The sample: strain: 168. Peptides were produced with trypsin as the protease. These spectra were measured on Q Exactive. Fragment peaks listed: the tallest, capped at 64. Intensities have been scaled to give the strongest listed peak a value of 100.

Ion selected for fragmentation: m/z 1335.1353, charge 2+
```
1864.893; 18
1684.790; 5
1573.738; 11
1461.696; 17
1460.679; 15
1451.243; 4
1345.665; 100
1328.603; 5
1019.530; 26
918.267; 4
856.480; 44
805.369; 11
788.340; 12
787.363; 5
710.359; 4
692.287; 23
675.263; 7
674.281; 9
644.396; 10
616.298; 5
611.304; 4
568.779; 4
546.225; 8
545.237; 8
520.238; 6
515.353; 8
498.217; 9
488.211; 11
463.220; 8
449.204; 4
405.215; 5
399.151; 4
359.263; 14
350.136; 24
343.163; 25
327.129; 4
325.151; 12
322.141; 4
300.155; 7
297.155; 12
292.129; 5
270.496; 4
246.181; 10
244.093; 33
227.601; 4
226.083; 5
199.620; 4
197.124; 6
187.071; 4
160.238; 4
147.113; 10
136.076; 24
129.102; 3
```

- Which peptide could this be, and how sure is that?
  ENVYGEIYQLDPNDYPDEGVIVK (prob. 99%)

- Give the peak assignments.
  129.102 [y1-18]; 136.076 [Y immonium]; 147.113 [y1]; 187.071 [internal GE]; 226.083 [b2-18]; 244.093 [b2]; 246.181 [y2]; 292.129 [internal YQ]; 300.155 [internal GEI]; 325.151 [b3-18]; 327.129 [internal DPN]; 343.163 [b3]; 350.136 [internal YGE]; 359.263 [y3]; 399.151 [internal PDEG]; 405.215 [internal IYQ]; 449.204 [internal VYGE]; 463.220 [internal YGEI]; 488.211 [b4-18]; 498.217 [internal PDEGV]; 515.353 [y5]; 520.238 [internal YQLD]; 545.237 [b5-18]; 546.225 [b5-17]; 611.304 [internal PDEGVI]; 616.298 [y11-17(2+)]; 644.396 [y6]; 674.281 [b6-18]; 675.263 [b6-17]; 692.287 [b6]; 787.363 [b7-18]; 788.340 [b7-17]; 805.369 [b7]; 856.480 [y8]; 1019.530 [y9]; 1345.665 [y12]; 1460.679 [y13]; 1684.790 [y15-17]; 1864.893 [y16]

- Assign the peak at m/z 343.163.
  That's b3 at m/z 343.163, in other words the first 3 residues (ENV), charge 1+.

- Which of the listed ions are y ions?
  y1, y2, y3, y5, y6, y8, y9, y12, y13 and y16.